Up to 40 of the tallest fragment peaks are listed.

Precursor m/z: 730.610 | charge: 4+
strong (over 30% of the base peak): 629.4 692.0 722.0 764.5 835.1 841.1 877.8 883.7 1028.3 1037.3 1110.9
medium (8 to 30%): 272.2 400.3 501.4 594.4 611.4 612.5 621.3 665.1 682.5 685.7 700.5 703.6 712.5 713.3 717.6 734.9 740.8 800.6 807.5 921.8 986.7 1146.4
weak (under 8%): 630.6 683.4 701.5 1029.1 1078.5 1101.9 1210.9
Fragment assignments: y2 +PR 272.2, y3 +Q 400.3, y4 +T 501.4, y5 +Q 629.4, y6 +A 700.5, y15²⁺ 921.8, b11 1078.5, b13²⁺ +YQ 685.7, b15²⁺ +MV 800.6, b18²⁺ +KDE 986.7, b19²⁺ +T 1037.3, b20²⁺ +F 1110.9, b21²⁺ +A 1146.4, y5-H2O 611.4, b19-H2O²⁺ 1028.3, b20-H2O²⁺ 1101.9, b7 or y6-H2O 682.5, y5-H2O isotope 612.5, y5 isotope 630.6, y6 isotope 701.5
Top hit: IPDGPTTPEVAYQMVKDETFAQTQPR (prob. 90%)
Modifications: none; Molecular formula: C128H199N33O43S; Bond coverage: 10 of 25

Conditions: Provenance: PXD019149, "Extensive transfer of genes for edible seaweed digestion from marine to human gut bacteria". Derived from Bacteroides thetaiotaomicron. The enzyme used for digestion was trypsin. For these measurements the instrument was LTQ Orbitrap Classic. Fragment masses are of low resolution, good to about 0.5 m/z.